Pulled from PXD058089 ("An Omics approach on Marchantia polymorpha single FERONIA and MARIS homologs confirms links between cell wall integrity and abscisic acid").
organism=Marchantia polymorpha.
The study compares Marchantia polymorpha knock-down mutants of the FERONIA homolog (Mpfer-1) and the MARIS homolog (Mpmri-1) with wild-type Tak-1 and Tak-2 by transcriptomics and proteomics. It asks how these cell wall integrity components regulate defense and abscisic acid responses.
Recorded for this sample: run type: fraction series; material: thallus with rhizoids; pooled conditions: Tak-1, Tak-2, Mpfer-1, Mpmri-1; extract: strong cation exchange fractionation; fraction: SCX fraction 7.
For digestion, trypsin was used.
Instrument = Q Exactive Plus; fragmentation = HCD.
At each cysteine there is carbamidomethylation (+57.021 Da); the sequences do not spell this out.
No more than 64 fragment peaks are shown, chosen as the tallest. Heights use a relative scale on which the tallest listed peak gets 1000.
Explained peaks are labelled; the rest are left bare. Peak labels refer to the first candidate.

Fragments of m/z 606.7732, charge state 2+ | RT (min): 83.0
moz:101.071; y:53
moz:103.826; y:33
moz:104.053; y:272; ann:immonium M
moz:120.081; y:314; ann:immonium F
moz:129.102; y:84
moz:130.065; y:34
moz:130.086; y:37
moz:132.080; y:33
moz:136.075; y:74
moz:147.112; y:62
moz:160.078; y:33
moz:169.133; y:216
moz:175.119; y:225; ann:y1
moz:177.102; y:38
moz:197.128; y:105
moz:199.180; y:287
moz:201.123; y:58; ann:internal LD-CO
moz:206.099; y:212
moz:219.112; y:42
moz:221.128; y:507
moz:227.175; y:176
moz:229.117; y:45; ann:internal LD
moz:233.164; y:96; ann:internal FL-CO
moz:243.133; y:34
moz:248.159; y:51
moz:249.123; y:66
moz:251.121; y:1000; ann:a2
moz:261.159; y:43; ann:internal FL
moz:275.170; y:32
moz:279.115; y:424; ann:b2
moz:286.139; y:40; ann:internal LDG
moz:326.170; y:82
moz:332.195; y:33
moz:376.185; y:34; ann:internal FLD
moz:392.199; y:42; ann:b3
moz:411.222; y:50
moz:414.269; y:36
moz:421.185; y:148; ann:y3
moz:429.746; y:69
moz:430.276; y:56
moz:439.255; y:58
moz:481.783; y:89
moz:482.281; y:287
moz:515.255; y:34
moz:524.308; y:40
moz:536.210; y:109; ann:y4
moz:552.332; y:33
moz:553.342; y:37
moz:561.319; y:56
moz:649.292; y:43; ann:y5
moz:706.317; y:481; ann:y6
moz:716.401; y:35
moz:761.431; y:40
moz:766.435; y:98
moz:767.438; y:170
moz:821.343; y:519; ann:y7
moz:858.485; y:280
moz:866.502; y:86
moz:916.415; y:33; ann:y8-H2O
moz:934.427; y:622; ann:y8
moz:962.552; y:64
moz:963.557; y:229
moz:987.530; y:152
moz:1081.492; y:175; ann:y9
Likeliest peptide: MFLDGLDMDR
Est. probability: 99%
PTMs: none | Chemical formula: C51H81N13O17S2 | Mass error: +0.3 ppm | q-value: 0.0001 | Measured neutral mass: 1211.532 Da